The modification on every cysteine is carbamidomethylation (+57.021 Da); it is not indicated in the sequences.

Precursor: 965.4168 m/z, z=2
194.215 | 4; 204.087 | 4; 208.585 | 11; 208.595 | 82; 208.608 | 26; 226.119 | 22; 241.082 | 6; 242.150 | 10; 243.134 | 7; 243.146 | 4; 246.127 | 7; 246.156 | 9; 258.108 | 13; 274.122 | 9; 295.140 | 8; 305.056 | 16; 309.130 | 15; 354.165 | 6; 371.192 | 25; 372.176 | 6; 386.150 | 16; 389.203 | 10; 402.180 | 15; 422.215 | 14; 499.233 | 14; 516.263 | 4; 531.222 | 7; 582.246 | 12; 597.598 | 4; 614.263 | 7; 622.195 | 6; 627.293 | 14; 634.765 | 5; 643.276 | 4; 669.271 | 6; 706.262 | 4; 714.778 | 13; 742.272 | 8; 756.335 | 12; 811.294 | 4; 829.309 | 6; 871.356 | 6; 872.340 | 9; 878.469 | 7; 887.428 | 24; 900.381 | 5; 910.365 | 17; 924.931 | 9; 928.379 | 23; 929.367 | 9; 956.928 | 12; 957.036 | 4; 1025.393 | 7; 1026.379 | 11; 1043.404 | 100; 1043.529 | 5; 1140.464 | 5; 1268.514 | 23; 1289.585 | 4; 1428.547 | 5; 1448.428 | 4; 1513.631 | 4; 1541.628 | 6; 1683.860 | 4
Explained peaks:
  389.203 y3
  887.428 y7
  309.130 b3
  422.215 b4
  582.246 b5
  742.272 b6
  829.309 b7
  928.379 b8
  1043.404 b9
  1140.464 b10
  1268.514 b11
  634.765 b11²⁺
  1428.547 b12
  714.778 b12²⁺
  1541.628 b13
  243.134 y2-H2O
  371.192 y3-H2O
  372.176 y3-NH3
  811.294 b7-H2O
  910.365 b8-H2O
  1025.393 b9-H2O
  1026.379 b9-NH3
  706.262 b12-NH3²⁺
  900.381 a8
  1513.631 a13
  226.119 int PQ
  242.150 int LQ
  246.127 int LC-CO
  258.108 int QE
  274.122 int LC
  386.150 int PQC
  402.180 int QCL
  499.233 int PQCL
  531.222 int CLQE
  627.293 int PQCLQ
  756.335 int PQCLQE
Best candidate: NGHLCCSVDPQCLQEL
Match probability: 0.99
Modifications: only the fixed ones; Formula: C77H124N24O28S3; Theoretical neutral mass: 1928.8179 Da; Share of listed intensity explained: 64%; Bond coverage: 11 of 15; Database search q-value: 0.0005; Protein match: Protein kinase C-binding protein NELL2 (Nell2, Q61220); Residues: 804-819; Order not shown by the fragments: N1-H3, Q14-L16

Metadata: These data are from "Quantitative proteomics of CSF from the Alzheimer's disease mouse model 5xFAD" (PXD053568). The specimen is from Mus musculus. The study tests how amyloid pathology in the 5xFAD Alzheimer's disease mouse model changes the cerebrospinal fluid proteome, using an improved CSF collection method. CSF from 7-month-old 5xFAD mice and wild-type littermates (n = 5 each) was analysed by label-free LC-MS/MS with both data-dependent and data-independent acquisition. Recorded for this sample: material: cerebrospinal fluid. The proteins had been digested by trypsin. Recorded with HCD fragmentation (instrument: Q Exactive HF).